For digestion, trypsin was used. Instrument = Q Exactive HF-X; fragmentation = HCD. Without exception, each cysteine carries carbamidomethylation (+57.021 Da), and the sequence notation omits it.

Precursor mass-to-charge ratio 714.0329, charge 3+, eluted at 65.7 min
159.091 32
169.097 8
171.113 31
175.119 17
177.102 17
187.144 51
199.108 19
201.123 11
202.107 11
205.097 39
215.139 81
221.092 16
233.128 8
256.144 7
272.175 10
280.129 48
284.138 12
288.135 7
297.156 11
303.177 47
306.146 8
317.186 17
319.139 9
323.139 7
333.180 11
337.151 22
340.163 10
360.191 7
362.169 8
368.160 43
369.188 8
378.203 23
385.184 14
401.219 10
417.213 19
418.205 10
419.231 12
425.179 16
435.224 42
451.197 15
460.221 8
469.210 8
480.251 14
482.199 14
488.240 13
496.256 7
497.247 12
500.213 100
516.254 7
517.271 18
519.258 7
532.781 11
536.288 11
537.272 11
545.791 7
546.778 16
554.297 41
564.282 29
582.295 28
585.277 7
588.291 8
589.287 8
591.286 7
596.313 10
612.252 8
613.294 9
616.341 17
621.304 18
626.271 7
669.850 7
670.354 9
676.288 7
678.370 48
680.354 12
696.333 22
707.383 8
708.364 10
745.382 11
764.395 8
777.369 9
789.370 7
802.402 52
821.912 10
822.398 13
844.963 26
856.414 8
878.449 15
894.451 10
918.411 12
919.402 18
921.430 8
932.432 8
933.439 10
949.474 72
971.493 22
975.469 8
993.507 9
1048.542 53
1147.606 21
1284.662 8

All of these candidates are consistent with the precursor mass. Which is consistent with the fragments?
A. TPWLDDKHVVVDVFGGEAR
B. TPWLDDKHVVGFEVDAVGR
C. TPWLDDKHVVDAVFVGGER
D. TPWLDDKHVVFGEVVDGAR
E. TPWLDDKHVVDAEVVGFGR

D, peptide TPWLDDKHVVFGEVVDGAR.

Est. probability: 0.99
Matched peaks: {"175.119": "y1 +R", "303.177": "y3 +GA", "418.205": "y4 +D", "517.271": "y5 +V", "616.341": "y6 +V", "745.382": "y7 +E", "802.402": "y8 +G", "949.474": "y9 +F", "1048.542": "y10 +V", "1147.606": "y11 +V", "1284.662": "y12 +H", "764.395": "y14 2+ +DK", "821.912": "y15 2+ +D", "878.449": "y16 2+ +L", "971.493": "y17 2+ +W", "680.354": "y18 3+ +P", "199.108": "b2 +TP", "385.184": "b3 +W", "613.294": "b5 +LD", "856.414": "b7 +DK", "497.247": "b8 2+ +H", "546.778": "b9 2+ +V", "596.313": "b10 2+ +V", "669.850": "b11 2+ +F", "932.432": "y9-NH3", "516.254": "y10-NH3 2+", "480.251": "b4-H2O", "975.469": "b8-H2O", "488.240": "b8-H2O 2+", "171.113": "a2", "708.364": "p-NH3 3+", "159.091": "imm. W", "670.354": "b11 2+ isotope"}